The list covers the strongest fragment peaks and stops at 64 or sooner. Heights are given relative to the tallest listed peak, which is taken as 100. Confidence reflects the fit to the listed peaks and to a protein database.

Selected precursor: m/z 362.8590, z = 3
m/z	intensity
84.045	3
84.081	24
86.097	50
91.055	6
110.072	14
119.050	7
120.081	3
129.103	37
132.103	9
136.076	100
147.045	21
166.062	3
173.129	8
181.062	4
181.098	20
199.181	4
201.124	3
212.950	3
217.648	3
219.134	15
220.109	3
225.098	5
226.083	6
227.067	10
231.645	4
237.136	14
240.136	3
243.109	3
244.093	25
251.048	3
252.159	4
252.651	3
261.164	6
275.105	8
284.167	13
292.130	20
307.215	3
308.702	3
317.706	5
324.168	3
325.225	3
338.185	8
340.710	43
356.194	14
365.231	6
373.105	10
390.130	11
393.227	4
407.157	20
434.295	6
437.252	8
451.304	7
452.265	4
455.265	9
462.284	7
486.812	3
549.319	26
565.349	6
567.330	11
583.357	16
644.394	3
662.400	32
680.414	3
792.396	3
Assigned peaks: 132.103 is y1 +I | 219.134 is y2 +S | 356.194 is y3 +H | 455.265 is y4 +V | 583.357 is y5 +K | 680.414 is y6 +P | 340.710 is y6^2 | 292.130 is b2 +YQ | 407.157 is b3 +D | 201.124 is y2-H2O | 338.185 is y3-H2O | 437.252 is y4-H2O | 565.349 is y5-H2O | 662.400 is y6-H2O | 275.105 is b2-NH3 | 390.130 is b3-NH3 | 225.098 is HS internal | 237.136 is VH internal | 244.093 is QD internal | 324.168 is VHS internal | 325.225 is PKV internal | 365.231 is KVH internal | 452.265 is KVHS internal | 462.284 is PKVH internal | 549.319 is PKVHS internal | 84.045 is Imm-Q-NH3 | 84.081 is Imm-K-NH3 | 86.097 is Imm-L/I | 110.072 is Imm-H | 136.076 is Imm-Y
Best hit: YQDPKVHSI
Assignment confidence: confident, 99%
Other candidates: n/a
PTMs: none; Molecular formula: C49H75N13O15; Calculated monoisotopic mass: 1085.5506 Da; Mass error: +4.2 ppm; Explained intensity: 68%; Backbone bonds with an ion: 7 of 8; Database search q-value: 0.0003; Source protein: Plexin-B1 (PLXNB1, O43157); Protein positions: 1159-1167

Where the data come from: Origin (species): Homo sapiens. Sample conditions: extract: MHC class I immunoprecipitated peptides. The peptides were not produced by a protease digestion step. Source instrument: orbitrap.